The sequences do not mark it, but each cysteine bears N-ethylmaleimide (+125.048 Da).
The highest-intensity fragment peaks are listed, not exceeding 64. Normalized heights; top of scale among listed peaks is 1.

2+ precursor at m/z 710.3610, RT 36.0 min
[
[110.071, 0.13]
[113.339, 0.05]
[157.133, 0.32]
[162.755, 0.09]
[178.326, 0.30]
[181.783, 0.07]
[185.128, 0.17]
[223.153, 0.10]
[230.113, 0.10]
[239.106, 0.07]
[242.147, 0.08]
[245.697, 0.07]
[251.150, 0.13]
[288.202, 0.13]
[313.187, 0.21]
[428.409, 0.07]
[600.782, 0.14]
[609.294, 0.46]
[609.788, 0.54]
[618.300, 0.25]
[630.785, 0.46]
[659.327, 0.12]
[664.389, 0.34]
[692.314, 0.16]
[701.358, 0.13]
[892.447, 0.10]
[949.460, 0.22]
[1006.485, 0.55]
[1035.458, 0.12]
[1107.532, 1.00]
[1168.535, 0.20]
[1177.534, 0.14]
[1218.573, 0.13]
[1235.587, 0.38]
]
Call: AIQTGGCPHAAIR
Confidence: high
Elemental formula: C60H98N20O18S
Precursor mass error: -1.0 ppm
Intensity explained: 69%
Backbone bonds with an ion: 7 of 12
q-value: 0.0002
Labelled peaks:
immonium H: 110.071
a2+: 157.133
b2+: 185.128
int(QT): 230.113
int(IQ): 242.147
y2+: 288.202
b3+: 313.187
y11-H2O++: 609.294
y11-NH3++: 609.788
y11++: 618.300
y6+: 664.389
p-H2O++: 701.358
y7+: 892.447
y8+: 949.460
y9+: 1006.485
y10+: 1107.532
y11-NH3+: 1218.573
y11+: 1235.587

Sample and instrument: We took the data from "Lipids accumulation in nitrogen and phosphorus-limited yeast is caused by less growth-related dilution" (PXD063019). Species in the dataset: Yarrowia lipolytica and Rhodotorula toruloides. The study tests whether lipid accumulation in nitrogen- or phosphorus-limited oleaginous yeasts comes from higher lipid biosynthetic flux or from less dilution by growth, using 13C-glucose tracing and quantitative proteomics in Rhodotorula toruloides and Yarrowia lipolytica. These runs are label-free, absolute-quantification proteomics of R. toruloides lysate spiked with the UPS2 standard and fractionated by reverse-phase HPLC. Experimental condition: strain: IFO0880; material: cells; method: label-free data-dependent acquisition, Orbitrap Fusion Lumos. The peptides come from proteins digested with trypsin. Frag. method: HCD.